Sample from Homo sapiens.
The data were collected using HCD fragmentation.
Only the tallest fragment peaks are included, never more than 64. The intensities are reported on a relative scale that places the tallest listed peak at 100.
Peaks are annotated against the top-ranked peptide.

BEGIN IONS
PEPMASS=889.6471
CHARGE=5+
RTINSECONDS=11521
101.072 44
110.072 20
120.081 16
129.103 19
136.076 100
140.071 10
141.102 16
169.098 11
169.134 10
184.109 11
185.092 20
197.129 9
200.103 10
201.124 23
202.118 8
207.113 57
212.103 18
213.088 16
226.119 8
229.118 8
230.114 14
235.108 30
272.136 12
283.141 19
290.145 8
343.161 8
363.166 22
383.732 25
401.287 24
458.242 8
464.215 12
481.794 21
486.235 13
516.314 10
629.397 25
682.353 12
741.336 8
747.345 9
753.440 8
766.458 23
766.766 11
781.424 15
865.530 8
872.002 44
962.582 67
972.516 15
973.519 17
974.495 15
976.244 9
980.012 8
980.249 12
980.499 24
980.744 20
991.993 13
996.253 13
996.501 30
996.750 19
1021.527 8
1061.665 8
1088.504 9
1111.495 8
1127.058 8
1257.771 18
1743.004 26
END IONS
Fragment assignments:
y3 +RII 401.287
y4 +D 516.314
y5 +L 629.397
y6 +H 766.458
y6++ 383.732
y7 +V 865.530
y8 +P 962.582
y8++ 481.794
y11 +PVV 1257.771
y15 1743.004
y15++ 872.002
y19+++ 766.766
b2 +YA 235.108
b3 +Q 363.166
b4 +T 464.215
a2 207.113
internal-PA-CO 141.102
internal-PA 169.098
internal-PV-CO 169.134
internal-DP-CO 185.092
internal-PV 197.129
internal-AQ 200.103
internal-LD-CO 201.124
internal-QT-CO 202.118
internal-QT-H2O 212.103
internal-DP 213.088
internal-PQ 226.119
internal-LD 229.118
internal-QT 230.114
internal-RD 272.136
internal-PAN 283.141
internal-PPQY 486.235
internal-PPQYPV 682.353
imm Q 101.072
imm H 110.072
imm F 120.081
imm Y 136.076
Assignment: YAQTPANM(+15.99)FYIVAC(+57.02)DNRDQRRDPPQYPVVPVHLDRII
P(correct): 90%
Close rivals: none found
Precursor error: -0.3 ppm; Neutral mass: 4443.199 Da